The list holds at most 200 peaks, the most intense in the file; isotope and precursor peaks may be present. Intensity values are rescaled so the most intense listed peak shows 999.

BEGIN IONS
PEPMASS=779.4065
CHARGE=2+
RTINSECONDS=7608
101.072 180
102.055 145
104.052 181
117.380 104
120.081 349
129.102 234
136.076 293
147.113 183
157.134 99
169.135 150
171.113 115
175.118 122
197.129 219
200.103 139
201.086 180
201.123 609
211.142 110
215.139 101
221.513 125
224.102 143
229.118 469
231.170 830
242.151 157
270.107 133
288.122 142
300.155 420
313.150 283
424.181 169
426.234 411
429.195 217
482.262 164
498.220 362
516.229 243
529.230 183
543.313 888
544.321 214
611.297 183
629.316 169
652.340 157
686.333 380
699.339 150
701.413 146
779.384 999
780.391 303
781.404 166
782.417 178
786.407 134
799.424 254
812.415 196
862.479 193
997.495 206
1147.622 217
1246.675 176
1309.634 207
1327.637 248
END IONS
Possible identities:
#1 DIAESIGLSEPSGALV | 0.99
Modified residues: none | Calculated mass: 1556.7934 Da | Precursor mass error: +3.3 ppm | Intensity explained: 52% | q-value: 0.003 | Order not fixed by the main ion series: D1-I2, S9-E10, P11-A14, L15-V16
Ion assignments: imm E 102.06; internal IG 171.11; internal AE 201.09; a2 201.12; b2 229.12; y2 231.17; internal GAL 242.15; b3 300.16; internal PSGA 313.15; internal PSGAL 426.23; b4 429.20; b5-H2O 498.22; b5 516.23; y6 543.31; y6 iso1 544.32; b6-H2O 611.30; b6 629.32; b7 686.33; b8-H2O 781.40; b8 799.42; b14-H2O 1309.63; b14 1327.64

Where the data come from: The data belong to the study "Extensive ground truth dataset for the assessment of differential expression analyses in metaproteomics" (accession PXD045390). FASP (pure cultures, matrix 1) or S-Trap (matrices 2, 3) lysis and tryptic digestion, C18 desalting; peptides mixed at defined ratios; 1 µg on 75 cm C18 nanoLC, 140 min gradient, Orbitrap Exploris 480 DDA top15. Proteolytic enzyme: trypsin. Acquisition: HCD on Orbitrap Exploris 480.